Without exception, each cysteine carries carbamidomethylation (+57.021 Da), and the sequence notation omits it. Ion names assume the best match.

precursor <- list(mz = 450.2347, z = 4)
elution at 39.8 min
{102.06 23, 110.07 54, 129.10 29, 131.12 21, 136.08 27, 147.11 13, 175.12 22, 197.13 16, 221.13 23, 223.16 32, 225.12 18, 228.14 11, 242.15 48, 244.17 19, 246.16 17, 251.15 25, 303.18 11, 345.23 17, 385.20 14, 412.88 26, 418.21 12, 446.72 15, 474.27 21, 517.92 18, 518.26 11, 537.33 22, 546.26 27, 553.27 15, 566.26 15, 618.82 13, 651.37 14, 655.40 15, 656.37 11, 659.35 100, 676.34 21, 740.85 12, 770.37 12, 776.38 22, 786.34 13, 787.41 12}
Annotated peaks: {"147.11": "y1", "228.14": "b2", "129.10": "y1-H2O", "102.06": "imm E", "110.07": "imm H"}
Top hit: VQQMAEQVHTLKEEK
Conf.: 60%
Precursor neutral mass: 1796.910 Da

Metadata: The sample material stems from Mus musculus. For digestion, trypsin was used. The spectra come from Q Exactive HF-X, and fragmentation was by HCD.